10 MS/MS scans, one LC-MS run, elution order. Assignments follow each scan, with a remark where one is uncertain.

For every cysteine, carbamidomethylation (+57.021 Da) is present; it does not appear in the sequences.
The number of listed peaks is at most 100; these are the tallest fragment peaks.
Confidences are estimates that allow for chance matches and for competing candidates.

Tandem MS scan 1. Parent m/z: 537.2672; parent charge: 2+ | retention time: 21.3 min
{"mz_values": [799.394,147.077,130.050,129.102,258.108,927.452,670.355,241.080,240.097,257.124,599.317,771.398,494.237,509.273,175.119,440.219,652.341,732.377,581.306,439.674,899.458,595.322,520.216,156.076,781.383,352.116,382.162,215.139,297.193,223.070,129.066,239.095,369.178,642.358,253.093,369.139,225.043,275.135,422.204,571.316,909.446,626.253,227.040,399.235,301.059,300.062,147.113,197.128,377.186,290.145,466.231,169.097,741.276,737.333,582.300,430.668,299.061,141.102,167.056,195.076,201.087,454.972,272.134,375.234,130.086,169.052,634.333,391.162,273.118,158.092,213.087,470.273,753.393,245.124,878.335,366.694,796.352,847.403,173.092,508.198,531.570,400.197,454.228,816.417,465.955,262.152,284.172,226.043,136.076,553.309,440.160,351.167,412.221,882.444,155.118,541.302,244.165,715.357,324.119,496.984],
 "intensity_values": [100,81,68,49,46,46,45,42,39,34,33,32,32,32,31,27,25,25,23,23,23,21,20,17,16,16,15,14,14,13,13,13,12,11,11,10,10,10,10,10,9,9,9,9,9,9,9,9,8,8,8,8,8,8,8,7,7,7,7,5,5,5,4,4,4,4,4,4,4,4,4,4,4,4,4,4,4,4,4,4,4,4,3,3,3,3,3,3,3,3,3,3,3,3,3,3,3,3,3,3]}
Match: EIRAEAEQQ
Est. probability: 99%
Could also be: none
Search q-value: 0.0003; Organism: Homo sapiens; Order not fixed by the main ion series: E1-R3
Fragment annotation:
- 799.394: b7
- 147.077: y1
- 130.050: y1-NH3
- 258.108: y2-NH3
- 927.452: b8
- 670.355: b6
- 257.124: y2-H2O
- 599.317: b5
- 771.398: a7
- 652.341: b6-H2O
- 581.306: b5-H2O
- 899.458: a8
- 781.383: b7-H2O
- 215.139: a2
- 129.066: y1-H2O
- 642.358: a6
- 275.135: y2
- 571.316: a5
- 909.446: b8-H2O
- 399.235: b3
- 470.273: b4
- 400.197: b7^2+

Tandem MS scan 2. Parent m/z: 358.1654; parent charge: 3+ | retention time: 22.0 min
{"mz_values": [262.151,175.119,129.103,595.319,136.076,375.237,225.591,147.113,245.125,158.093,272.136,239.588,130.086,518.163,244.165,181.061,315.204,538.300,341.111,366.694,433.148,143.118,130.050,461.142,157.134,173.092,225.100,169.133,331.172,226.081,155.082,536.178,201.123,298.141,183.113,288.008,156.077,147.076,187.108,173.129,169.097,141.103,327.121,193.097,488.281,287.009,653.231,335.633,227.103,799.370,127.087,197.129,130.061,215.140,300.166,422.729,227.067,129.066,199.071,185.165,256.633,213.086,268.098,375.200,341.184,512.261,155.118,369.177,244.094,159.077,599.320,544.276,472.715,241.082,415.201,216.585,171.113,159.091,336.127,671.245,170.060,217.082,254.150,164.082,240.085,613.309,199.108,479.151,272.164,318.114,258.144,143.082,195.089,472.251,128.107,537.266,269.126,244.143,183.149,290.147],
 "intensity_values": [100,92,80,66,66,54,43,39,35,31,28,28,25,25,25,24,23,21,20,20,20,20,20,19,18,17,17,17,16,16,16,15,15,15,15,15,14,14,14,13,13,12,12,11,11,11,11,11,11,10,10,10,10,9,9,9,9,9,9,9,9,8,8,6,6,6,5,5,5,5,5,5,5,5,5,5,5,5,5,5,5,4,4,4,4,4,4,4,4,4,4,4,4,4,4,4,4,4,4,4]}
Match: QDD[Dehydrated]HGYISR
Est. probability: 90%
Could also be: none
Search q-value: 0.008; Organism: Homo sapiens; Order not fixed by the main ion series: none
Fragment annotation:
- 262.151: y2
- 175.119: y1
- 595.319: y5
- 136.076: Imm-Y
- 375.237: y3
- 245.125: y2-NH3
- 158.093: y1-NH3
- 239.588: b4^2+
- 518.163: b5-NH3
- 538.300: y4
- 341.111: b3
- 366.694: y6^2+
- 461.142: b4-NH3
- 226.081: b2-H2O
- 201.123: int(IS)
- 183.113: int(IS-H2O)
- 173.129: int(IS-CO)
- 227.067: b2-NH3
- 268.098: b5^2+
- 244.094: b2
- 472.715: y8^2+
- 415.201: y7^2+
- 195.089: int(HG)
- 244.143: y2-H2O

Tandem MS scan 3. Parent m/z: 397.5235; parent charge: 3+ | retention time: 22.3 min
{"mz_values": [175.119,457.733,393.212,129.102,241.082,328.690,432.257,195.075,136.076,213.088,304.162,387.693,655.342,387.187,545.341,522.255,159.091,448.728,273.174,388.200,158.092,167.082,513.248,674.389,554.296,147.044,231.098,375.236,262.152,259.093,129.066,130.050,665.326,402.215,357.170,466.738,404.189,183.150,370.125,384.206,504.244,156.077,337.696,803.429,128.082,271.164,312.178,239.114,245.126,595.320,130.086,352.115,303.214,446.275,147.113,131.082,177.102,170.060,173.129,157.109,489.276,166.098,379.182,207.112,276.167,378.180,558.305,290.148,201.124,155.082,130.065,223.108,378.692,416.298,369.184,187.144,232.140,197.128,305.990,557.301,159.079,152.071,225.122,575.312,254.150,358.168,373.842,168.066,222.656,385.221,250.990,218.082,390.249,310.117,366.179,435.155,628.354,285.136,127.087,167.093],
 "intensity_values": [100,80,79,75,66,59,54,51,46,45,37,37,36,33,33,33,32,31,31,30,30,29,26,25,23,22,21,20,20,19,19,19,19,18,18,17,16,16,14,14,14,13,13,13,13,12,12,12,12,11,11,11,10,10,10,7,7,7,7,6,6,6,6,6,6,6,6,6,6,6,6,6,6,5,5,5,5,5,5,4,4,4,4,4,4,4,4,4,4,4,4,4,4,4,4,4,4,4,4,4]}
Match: EEEERWR[Deamidated]R
Est. probability: 65%
Could also be: EEEER[Deamidated]WRR (20%)
Localization is not certain.
Organism: Homo sapiens
Fragment annotation, assuming the first:
- 175.119: y1
- 457.733: y6-H2O^2+
- 393.212: y5-H2O^2+
- 241.082: b2-H2O
- 522.255: y7-H2O^2+
- 159.091: Imm-W
- 158.092: y1-NH3
- 674.389: y4
- 231.098: a2
- 259.093: b2
- 402.215: y5^2+
- 466.738: y6^2+
- 370.125: b3-H2O
- 337.696: y4^2+
- 803.429: y5
- 157.109: y1-H2O

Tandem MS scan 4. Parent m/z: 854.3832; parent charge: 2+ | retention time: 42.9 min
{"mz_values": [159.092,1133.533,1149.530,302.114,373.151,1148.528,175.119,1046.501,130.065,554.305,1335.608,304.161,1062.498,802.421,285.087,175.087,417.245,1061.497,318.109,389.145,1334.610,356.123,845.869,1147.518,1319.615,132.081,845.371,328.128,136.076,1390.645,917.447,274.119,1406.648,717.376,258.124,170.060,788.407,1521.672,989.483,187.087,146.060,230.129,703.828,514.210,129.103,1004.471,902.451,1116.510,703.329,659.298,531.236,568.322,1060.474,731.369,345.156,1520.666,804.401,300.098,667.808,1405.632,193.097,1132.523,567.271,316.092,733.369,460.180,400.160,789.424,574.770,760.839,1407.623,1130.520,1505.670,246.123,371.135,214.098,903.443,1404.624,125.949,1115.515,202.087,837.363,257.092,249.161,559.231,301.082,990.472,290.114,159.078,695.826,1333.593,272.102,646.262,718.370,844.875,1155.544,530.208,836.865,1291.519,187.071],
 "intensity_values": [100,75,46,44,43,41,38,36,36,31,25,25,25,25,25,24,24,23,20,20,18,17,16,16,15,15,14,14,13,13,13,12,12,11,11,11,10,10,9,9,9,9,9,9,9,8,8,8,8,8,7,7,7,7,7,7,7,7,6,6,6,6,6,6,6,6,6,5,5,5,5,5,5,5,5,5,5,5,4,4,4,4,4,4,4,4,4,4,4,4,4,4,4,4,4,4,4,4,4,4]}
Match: WDAW[Oxidation]SGSNAYHIER
Est. probability: 75%
Could also be: none
Fragment annotation:
- 159.092: Imm-W
- 1133.533: y10
- 302.114: b2
- 373.151: b3
- 175.119: y1
- 1046.501: y9
- 554.305: y4
- 1335.608: y11
- 304.161: y2
- 417.245: y3
- 389.145: int(DAW[Oxidation])
- 845.869: precursor-NH3^2+
- 845.371: precursor-H2O^2+
- 136.076: Imm-Y
- 274.119: a2
- 1406.648: y12
- 717.376: y5
- 788.407: y6
- 1521.672: y13
- 989.483: y8
- 703.828: y12^2+
- 902.451: y7
- 1116.510: y10-NH3
- 659.298: y11-H2O^2+
- 345.156: a3
- 567.271: y10^2+
- 1115.515: y10-H2O
- 290.114: int(W[Oxidation]S)
- 159.078: int(DA-CO)
- 272.102: int(W[Oxidation]S-H2O)
- 646.262: b11^2+
- 1291.519: b11
- 187.071: int(DA)

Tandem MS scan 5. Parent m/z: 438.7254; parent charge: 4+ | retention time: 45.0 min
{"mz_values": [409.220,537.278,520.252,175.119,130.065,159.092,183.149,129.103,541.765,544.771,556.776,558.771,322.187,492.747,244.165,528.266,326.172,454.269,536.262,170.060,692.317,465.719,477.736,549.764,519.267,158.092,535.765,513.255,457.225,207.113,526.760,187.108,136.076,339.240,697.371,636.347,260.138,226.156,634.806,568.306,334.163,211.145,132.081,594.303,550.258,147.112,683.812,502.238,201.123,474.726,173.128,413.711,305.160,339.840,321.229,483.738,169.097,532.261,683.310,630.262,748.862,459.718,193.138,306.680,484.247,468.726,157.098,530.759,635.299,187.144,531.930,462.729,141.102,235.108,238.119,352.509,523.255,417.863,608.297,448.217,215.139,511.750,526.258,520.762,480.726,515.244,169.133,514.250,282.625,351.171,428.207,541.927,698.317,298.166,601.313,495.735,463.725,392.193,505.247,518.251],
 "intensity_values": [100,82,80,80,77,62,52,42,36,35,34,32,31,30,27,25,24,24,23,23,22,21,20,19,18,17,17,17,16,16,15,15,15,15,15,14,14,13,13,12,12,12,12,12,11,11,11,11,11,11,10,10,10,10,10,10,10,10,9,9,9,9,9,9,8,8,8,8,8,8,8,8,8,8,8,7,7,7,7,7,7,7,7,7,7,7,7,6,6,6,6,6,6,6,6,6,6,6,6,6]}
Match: no peptide assigned

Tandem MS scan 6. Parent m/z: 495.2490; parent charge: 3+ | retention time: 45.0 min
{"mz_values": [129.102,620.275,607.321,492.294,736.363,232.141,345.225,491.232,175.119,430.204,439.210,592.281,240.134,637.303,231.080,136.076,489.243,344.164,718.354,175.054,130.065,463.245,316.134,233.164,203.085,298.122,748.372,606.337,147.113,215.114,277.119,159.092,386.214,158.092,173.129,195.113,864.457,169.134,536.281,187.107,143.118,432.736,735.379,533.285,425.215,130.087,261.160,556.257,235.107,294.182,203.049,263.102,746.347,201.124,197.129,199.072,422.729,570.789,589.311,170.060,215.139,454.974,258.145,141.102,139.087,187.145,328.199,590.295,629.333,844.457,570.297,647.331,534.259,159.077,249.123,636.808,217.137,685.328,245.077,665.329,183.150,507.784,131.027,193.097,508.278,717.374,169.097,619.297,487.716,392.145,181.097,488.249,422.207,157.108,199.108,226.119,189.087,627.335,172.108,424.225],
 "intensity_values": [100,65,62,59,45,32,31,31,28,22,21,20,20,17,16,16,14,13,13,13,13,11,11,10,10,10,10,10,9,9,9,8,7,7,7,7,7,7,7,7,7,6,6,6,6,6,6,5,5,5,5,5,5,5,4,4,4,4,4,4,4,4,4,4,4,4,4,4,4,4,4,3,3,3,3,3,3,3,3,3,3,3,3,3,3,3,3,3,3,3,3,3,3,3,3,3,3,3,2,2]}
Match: none found

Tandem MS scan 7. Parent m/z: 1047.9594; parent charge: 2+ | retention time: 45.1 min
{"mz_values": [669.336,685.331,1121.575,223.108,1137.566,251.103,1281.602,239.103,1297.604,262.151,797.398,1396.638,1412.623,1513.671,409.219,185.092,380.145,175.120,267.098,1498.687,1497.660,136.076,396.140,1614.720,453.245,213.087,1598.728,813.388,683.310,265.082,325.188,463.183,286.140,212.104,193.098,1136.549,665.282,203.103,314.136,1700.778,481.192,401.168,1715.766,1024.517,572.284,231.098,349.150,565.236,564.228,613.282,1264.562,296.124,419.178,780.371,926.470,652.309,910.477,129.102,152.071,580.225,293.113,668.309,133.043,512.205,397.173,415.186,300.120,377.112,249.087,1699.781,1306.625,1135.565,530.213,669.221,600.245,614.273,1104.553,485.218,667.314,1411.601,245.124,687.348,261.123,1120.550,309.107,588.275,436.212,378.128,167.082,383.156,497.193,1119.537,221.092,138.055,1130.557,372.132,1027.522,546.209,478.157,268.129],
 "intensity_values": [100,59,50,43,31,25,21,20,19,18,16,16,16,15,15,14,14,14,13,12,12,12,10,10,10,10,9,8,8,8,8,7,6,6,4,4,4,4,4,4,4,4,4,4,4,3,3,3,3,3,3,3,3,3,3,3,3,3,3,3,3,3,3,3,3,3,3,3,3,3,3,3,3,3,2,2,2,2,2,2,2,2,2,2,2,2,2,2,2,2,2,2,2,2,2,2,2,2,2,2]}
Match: SYETTTDCP[Oxidation]NLQPYFSR
Est. probability: 35%
Could also be: none
Fragment annotation:
- 669.336: y5
- 223.108: a2
- 1137.566: y9
- 251.103: b2
- 1297.604: y10
- 262.151: y2
- 797.398: y6
- 1412.623: y11
- 1513.671: y12
- 409.219: y3
- 185.092: int(TT-H2O)
- 380.145: b3
- 175.120: y1
- 136.076: Imm-Y
- 1614.720: y13
- 453.245: int(NLQP)
- 213.087: int(ET-H2O)
- 463.183: b4-H2O
- 665.282: b6-H2O
- 203.103: int(TT)
- 481.192: b4
- 1715.766: y14
- 1024.517: y8
- 572.284: y4
- 231.098: int(ET)
- 564.228: b5-H2O
- 419.178: int(TTTD)
- 780.371: y6-NH3
- 652.309: y5-NH3
- 910.477: y7
- 293.113: int(YE)
- 133.043: Imm-C(cam)
- 377.112: int(TDC)
- 245.124: y2-NH3
- 261.123: int(PY)
- 1120.550: y9-NH3
- 478.157: int(TTDC)

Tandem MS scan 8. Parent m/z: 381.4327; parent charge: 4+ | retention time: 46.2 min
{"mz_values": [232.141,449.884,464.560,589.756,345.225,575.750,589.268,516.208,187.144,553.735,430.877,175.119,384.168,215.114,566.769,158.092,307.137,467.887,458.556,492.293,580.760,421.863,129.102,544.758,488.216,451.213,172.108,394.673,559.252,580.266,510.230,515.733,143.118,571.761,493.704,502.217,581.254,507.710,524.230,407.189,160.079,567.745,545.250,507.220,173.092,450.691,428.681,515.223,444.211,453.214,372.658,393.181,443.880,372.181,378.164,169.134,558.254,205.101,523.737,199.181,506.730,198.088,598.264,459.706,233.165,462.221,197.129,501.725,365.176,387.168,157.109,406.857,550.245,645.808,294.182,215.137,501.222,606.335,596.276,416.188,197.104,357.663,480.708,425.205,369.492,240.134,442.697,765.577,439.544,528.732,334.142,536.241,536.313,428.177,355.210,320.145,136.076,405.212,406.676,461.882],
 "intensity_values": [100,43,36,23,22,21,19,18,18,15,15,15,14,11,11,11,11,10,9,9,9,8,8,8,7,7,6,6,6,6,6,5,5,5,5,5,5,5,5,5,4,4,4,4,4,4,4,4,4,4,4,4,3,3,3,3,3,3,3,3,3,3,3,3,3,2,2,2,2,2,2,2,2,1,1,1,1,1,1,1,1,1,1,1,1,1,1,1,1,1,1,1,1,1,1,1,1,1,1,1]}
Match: MTIFEKENFIGR + a calcium ion in place of two protons (+37.947 Da) (site open)
Est. probability: 90%
Could also be: none
Organism: Homo sapiens
Fragment annotation:
- 232.141: y2
- 464.560: y11^3+
- 345.225: y3
- 589.268: y9^2+
- 516.208: b8^2+
- 187.144: int(TI-CO)
- 430.877: y10^3+
- 175.119: y1
- 215.114: y2-NH3
- 158.092: y1-NH3
- 492.293: y4
- 580.760: y9-NH3^2+
- 451.213: y7^2+
- 580.266: y9-H2O^2+
- 515.733: y8^2+
- 507.220: y8-NH3^2+
- 393.181: y9^3+
- 378.164: y6-H2O^2+
- 205.101: a2
- 506.730: y8-H2O^2+
- 197.129: int(TI-H2O)
- 387.168: y6^2+
- 157.109: y1-H2O
- 645.808: y10^2+
- 215.137: int(TI)
- 606.335: y5
- 442.697: y7-NH3^2+
- 405.212: int(FEK)

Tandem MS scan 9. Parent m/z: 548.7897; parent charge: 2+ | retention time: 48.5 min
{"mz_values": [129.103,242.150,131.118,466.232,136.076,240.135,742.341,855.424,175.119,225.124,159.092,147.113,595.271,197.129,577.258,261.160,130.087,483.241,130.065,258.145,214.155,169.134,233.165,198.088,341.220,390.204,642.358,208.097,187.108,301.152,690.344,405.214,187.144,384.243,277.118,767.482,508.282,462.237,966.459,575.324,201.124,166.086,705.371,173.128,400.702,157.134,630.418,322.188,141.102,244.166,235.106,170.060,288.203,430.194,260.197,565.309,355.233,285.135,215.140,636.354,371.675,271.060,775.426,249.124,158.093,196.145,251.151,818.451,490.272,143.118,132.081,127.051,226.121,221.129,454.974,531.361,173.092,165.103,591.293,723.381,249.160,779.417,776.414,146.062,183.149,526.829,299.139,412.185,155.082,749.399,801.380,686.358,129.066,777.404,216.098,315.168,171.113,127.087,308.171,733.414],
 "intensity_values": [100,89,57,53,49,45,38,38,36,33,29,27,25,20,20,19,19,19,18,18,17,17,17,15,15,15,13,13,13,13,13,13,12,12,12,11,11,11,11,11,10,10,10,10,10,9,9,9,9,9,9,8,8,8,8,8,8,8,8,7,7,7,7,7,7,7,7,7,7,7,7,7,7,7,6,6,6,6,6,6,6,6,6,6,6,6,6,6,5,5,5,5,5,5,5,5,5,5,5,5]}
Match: IQIFEKGDF
Est. probability: 98%
Could also be: none
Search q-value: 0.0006; Organism: Homo sapiens; Order not fixed by the main ion series: I1-Q2, K6-D8
Fragment annotation:
- 242.150: b2
- 466.232: y4
- 742.341: y6
- 855.424: y7
- 225.124: b2-NH3
- 595.271: y5
- 577.258: y5-H2O
- 483.241: y8-H2O^2+
- 214.155: a2
- 390.204: int(IFE)
- 301.152: int(KGD)
- 405.214: int(FEK)
- 462.237: int(FEKG)
- 966.459: y8-NH3
- 166.086: y1
- 430.194: int(EKGD)
- 355.233: b3
- 371.675: y6^2+
- 315.168: int(EKG)

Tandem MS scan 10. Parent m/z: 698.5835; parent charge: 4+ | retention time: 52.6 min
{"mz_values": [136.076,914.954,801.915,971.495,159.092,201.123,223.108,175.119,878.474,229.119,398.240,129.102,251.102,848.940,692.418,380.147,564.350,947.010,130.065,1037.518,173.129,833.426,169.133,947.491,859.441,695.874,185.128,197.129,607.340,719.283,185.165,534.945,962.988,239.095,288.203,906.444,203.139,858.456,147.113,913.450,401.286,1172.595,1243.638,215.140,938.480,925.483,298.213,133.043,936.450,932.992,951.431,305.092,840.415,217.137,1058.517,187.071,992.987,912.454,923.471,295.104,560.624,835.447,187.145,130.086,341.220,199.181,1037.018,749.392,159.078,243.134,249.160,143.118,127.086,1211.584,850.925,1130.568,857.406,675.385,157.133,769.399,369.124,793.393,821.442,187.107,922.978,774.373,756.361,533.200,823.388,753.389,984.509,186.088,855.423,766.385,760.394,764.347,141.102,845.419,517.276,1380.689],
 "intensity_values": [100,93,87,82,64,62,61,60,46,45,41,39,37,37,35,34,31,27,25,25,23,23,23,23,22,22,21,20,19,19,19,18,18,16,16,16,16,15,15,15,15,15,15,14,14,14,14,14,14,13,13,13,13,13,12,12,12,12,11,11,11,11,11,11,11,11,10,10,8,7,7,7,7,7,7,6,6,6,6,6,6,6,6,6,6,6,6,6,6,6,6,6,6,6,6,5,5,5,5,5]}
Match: VESGCWMLYERPNYQGQ[Deamidated]QYLLR
Est. probability: 90%
Could also be: VESGCWMLYERPNYQGQQ[Deamidated]YLLR (5%)
Localization is not certain.
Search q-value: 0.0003; Organism: Homo sapiens; Order not fixed by the main ion series: V1-E2, S3-C5, E10-R11, P12-Q15, G16-Q18
Fragment annotation, assuming the first:
- 136.076: Imm-Y
- 914.954: y14^2+
- 971.495: y15^2+
- 159.092: Imm-W
- 201.123: a2
- 175.119: y1
- 878.474: y7
- 229.119: b2
- 564.350: y4
- 1037.518: y16^2+ isotope
- 833.426: y13^2+
- 719.283: b6
- 962.988: y15-NH3^2+
- 288.203: y2
- 906.444: y14-NH3^2+
- 401.286: y3
- 133.043: Imm-C(cam)
- 305.092: int(SGC)
- 1037.018: y16^2+
- 675.385: y5-NH3
- 533.200: b5
- 760.394: y12-NH3^2+
- 1380.689: y11

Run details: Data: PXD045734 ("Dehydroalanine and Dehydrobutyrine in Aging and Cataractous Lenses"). Organism of origin: Homo sapiens. Recorded for this sample: material: lens fiber cells; extract: urea-insoluble fraction; lens region: cortex. Enzymatic digestion was performed using trypsin. Recorded with HCD fragmentation (instrument: Q Exactive).